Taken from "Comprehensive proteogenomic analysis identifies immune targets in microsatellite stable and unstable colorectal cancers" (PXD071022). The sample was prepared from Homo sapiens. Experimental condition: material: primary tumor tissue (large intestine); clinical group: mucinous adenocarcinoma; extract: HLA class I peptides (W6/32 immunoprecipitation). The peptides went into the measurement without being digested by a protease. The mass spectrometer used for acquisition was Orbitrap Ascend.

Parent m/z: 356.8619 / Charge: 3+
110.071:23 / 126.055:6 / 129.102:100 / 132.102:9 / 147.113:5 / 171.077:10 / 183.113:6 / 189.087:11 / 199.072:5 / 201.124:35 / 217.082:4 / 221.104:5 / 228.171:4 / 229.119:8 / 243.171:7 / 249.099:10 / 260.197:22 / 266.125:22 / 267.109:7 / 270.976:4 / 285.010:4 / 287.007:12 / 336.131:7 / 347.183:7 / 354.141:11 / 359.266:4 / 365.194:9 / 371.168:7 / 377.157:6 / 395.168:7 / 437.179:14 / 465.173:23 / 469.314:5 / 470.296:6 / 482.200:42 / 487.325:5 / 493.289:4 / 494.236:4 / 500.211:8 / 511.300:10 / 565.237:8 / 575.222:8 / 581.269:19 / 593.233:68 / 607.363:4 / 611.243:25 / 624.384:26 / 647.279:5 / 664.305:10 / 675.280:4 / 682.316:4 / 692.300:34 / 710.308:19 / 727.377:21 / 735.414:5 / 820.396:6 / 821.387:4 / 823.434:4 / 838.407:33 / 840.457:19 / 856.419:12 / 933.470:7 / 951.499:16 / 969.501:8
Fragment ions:
| m/z | ion |
|---|---|
| 110.071 | Imm-H |
| 132.102 | y1 |
| 201.124 | a2 |
| 229.119 | b2 |
| 243.171 | y2-NH3 |
| 260.197 | y2 |
| 336.131 | internal SEH-H2O |
| 354.141 | internal SEH |
| 359.266 | y3 |
| 365.194 | internal HQV |
| 377.157 | internal EHQ-H2O |
| 395.168 | internal EHQ |
| 469.314 | y4-H2O |
| 470.296 | y4-NH3 |
| 482.200 | internal SEHQ |
| 487.325 | y4 |
| 493.289 | internal HQVK |
| 494.236 | internal EHQV |
| 607.363 | y5-NH3 |
| 624.384 | y5 |
| 682.316 | a6 |
| 692.300 | b6-H2O |
| 710.308 | b6 |
| 735.414 | y6-H2O |
| 823.434 | y7-NH3 |
| 840.457 | y7 |
| 951.499 | y8-H2O |
| 969.501 | y8 |
Peptide candidates:
* VESEHQVKI	0.99
Mods: none; Mass error: +2.6 ppm; Explained intensity: 41%; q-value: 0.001; Species: Homo sapiens